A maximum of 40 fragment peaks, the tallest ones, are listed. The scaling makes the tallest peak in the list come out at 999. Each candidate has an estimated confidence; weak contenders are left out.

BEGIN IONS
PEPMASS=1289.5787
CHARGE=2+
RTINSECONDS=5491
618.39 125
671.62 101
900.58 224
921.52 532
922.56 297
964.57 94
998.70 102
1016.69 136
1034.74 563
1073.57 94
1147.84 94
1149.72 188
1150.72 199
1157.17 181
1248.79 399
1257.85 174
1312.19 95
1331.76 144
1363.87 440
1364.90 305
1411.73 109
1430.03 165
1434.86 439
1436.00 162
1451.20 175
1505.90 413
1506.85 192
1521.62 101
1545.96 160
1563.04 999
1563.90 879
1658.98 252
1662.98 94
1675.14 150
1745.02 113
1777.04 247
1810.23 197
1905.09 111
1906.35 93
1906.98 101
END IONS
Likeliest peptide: TTDQLDENVGAADVDISTDQWER, probability 99%
Modifications: none
Elemental formula: C106H164N30O45
Measured neutral mass: 2577.143 Da
Stretches of unproven order: T1-D6, E7-V9, T18-D19, Q20-R23
Interpreted peaks:
- y4, 618.39
- b8-NH3, 900.58
- y7, 921.52
- y7 M+1, 922.56
- b9-H2O, 998.70
- b9, 1016.69
- y8, 1034.74
- b10, 1073.57
- y9, 1149.72
- y10, 1248.79
- y11, 1363.87
- y11 M+1, 1364.90
- b14-H2O, 1411.73
- b14, 1430.03
- y12, 1434.86
- y12 M+1, 1436.00
- y13, 1505.90
- y13 M+1, 1506.85
- y14-NH3, 1545.96
- y14, 1563.04
- y14 M+1, 1563.90
- b17, 1745.02
- y17, 1905.09

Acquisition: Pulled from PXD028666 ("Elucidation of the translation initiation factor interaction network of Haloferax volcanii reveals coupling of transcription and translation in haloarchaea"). Species of origin: Haloferax volcanii. The sample: material: cytoplasmic extract, nickel affinity eluate; extract: His6-tag co-affinity isolation, tryptic digest. The digestion used trypsin. Peptides were fragmented with CID and the spectra were recorded on LTQ Orbitrap Velos. MS2 resolution: low (0.5 m/z tolerance).